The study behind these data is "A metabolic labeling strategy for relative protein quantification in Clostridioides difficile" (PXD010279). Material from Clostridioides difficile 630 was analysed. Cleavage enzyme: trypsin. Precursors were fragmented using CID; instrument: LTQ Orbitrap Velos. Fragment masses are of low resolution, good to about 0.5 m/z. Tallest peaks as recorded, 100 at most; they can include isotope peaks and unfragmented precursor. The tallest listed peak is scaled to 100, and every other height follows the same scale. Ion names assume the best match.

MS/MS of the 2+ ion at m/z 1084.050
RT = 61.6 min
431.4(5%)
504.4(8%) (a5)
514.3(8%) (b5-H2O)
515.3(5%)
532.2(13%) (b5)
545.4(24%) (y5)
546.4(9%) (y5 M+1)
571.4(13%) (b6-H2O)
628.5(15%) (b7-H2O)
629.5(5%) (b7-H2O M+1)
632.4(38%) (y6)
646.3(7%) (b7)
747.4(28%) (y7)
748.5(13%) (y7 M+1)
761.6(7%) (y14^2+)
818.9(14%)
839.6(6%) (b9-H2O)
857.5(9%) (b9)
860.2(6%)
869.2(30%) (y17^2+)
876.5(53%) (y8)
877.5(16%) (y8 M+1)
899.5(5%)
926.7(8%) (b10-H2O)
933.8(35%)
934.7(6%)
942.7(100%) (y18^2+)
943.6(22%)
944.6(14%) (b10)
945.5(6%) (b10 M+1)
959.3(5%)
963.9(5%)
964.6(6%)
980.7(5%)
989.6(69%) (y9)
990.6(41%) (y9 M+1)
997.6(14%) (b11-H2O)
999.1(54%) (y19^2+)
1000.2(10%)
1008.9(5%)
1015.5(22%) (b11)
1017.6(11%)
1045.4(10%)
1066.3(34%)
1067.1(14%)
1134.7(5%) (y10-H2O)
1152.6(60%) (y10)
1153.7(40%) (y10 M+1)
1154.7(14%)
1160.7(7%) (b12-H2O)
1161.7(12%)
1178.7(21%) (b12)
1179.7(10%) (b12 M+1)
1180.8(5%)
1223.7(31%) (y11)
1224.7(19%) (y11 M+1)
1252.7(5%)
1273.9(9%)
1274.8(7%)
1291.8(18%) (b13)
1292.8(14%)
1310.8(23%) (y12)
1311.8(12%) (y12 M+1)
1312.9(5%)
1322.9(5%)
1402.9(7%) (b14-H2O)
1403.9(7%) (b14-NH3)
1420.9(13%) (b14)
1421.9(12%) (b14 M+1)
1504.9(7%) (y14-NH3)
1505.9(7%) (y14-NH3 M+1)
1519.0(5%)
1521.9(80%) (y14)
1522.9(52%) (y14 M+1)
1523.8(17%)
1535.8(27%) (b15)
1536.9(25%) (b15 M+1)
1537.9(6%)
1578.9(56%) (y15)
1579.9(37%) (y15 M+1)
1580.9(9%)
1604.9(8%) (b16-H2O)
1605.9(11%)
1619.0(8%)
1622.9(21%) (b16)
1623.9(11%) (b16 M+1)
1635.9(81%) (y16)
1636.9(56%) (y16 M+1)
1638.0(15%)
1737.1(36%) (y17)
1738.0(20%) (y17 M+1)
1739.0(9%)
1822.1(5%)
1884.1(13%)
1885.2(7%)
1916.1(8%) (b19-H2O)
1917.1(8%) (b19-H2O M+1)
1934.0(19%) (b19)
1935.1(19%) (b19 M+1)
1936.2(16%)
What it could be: {"GIIFTGGPNSAYLEDSPTISK": "very strong"}
Formula: C97H151N23O33 | Monoisotopic mass: 2166.0845 Da | Share of listed intensity explained: 79% | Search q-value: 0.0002 | From protein: GMP synthase [glutamine-hydrolyzing] (guaA, Q18CT8) | Observed mass: 2166.085 Da